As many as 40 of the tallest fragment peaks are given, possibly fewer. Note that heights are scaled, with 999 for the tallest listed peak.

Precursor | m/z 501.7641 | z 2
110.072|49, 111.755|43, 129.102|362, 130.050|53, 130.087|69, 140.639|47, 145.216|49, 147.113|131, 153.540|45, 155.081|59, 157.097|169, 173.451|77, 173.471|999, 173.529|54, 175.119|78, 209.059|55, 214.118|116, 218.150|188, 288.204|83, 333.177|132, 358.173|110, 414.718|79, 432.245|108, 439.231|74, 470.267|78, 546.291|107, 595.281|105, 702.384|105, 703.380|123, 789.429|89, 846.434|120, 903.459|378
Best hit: VGGSGVNVN(+0.98)AK
Reliability: firm
Close rivals: none in contention
Calculated mass: 1001.5142 Da | Error: -0.5 ppm | Explained intensity: 52% | Bonds covered: 10 of 10 | Protein's organism: Homo sapiens | Neutral mass: 1001.514 Da | Stretches of unproven order: none
Labelled peaks:
mz,ion
129.102,a2
130.087,y1-NH3
147.113,y1
157.097,b2
214.118,b3
218.150,y2
333.177,y3
358.173,b5
414.718,y9-H2O^2+
432.245,y4
439.231,b6-H2O
546.291,y5
702.384,y7
846.434,y9
903.459,y10

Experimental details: The sample under study is from Homo sapiens. Conditions of this sample: material: immortalized podocytes, streptavidin pulldown. The sample was digested using trypsin. Measured on Orbitrap Fusion.